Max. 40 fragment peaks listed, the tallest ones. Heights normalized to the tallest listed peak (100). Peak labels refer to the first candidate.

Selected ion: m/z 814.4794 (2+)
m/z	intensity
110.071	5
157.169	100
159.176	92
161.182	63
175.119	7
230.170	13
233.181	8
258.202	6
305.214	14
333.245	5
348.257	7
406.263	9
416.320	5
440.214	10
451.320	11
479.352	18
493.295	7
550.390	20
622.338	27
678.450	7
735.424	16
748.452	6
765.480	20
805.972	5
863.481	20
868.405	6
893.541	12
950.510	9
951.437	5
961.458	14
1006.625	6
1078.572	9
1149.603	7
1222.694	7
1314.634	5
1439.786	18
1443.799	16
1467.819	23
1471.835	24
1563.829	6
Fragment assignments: y1+ (451.320) | y2+ (550.390) | y3+ (678.450) | y4+ (765.480) | y5+ (893.541) | y6+ (1006.625) | y8+ (1222.694) | b1+ (406.263) | b2+ (493.295) | b3+ (622.338) | b4+ (735.424) | b5+ (863.481) | b6+ (950.510) | b7+ (1078.572) | y4-NH3+ (748.452) | p-NH3++ (805.972) | tag ion (305.214)
First choice: [TMTpro]-TSEIQSQVK[TMTpro] (confidence 99%)
PTMs: a TMTpro tag on the N-terminus and a TMTpro tag on K9
Theoretical neutral mass: 1626.9438 Da
Precursor mass error: +0.3 ppm
Matched intensity: 31%
Backbone bonds with an ion: 8 of 8
Organism: Mus musculus
Observed mass: 1626.944 Da
Order not shown by the fragments: none

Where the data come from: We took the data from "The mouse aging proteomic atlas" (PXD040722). In terms of species, the sample is from Mus musculus. Sample details: strain: C57BL/6J; genotype: wild type; mixed in run: ages 6, 15, 24 and 30 months. Enzymatic digestion was performed using trypsin. The mass spectrometer used for acquisition was Orbitrap Fusion Lumos.